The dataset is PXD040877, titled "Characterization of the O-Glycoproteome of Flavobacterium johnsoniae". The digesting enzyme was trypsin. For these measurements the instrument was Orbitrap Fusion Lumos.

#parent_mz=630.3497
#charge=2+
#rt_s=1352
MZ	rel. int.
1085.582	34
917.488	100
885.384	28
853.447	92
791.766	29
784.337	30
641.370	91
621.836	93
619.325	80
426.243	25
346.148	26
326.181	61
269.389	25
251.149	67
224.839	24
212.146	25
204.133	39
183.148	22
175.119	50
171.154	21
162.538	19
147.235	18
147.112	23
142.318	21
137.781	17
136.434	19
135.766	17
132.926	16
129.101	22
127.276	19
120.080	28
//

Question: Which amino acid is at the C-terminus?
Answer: It is arginine (R).

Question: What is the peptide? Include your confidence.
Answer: HLRPDNIAPAR
Est. probability: 0.99
Alternative assignments: n/a

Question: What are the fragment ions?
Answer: 175.119 = y_1 | 251.149 = b_2 | 326.181 = y_3-NH3 | 619.325 = b_5 | 621.836 = prec-NH3^2 | 641.370 = y_6 | 853.447 = y_8 | 917.488 = b_8 | 1085.582 = b_10

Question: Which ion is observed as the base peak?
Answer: Identity of m/z 917.488: b_8 - the first 8 residues (HLRPDNIA), charge 1+.

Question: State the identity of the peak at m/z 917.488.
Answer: The signal at m/z 917.488 corresponds to b_8, namely the first 8 residues (HLRPDNIA), charge 1+.

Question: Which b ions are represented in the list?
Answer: b2, b5, b8 and b10.

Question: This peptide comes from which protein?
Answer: Signal transduction histidine kinase, LytS (Fjoh_1681, A5FJA6), residues 99 to 109.